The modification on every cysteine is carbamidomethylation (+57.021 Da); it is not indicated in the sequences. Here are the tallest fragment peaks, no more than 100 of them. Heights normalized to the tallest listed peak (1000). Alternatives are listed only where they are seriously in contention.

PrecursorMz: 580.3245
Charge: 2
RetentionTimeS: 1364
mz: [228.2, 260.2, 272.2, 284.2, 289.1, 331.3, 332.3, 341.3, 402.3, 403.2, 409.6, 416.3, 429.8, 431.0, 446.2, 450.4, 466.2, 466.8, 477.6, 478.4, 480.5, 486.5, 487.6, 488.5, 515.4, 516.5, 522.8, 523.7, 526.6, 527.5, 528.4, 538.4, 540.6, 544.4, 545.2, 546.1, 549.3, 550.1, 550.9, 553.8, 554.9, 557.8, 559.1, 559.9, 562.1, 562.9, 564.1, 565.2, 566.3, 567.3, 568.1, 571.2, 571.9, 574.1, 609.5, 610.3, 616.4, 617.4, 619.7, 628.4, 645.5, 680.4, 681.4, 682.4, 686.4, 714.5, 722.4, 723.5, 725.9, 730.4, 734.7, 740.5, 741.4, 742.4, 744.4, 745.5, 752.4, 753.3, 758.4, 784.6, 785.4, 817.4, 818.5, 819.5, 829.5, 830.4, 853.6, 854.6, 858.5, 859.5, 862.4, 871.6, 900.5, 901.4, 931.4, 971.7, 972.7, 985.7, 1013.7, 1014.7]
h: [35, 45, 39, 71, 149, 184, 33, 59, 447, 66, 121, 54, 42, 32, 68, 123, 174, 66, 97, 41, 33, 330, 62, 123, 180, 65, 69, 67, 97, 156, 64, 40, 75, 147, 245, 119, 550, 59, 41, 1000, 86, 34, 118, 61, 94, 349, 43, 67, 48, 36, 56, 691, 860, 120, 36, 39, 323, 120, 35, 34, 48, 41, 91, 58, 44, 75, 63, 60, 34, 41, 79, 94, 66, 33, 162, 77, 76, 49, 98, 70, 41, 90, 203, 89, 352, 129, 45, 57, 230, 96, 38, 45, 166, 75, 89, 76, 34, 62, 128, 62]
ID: TSLNQTIINR
ID confidence: very strong
PTMs: none; Chemical formula: C48H86N16O17; Monoisotopic mass: 1158.6357 Da; Explained intensity: 32%; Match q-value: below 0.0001; Neutral mass: 1158.634 Da; Stretches of unproven order: T1-S2
Peak assignments:
mz,ion
272.2,y2-17
284.2,b3-18
289.1,y2
402.3,y3
403.2,y3+i
416.3,b4
486.5,y8^2
515.4,y4
516.5,y4+i
544.4,b5
571.2,precursor-18^2
616.4,y5
617.4,y5+i
628.4,b6-17
645.5,b6
740.5,b7-18
744.4,y6
745.5,y6+i
758.4,b7
853.6,b8-18
854.6,b8-17
858.5,y7
859.5,y7+i
871.6,b8
971.7,y8
972.7,y8+i
985.7,b9

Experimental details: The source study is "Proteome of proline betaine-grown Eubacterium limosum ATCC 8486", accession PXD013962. The sample derives from Eubacterium limosum. The sample: strain: ATCC 8486; material: cells; medium: defined medium with 50 mM proline betaine; treatment: growth substrate proline betaine. The enzyme used for digestion was trypsin. The mass spectrometer used for acquisition was Orbitrap Fusion. Fragment masses are of low resolution, good to about 0.5 m/z.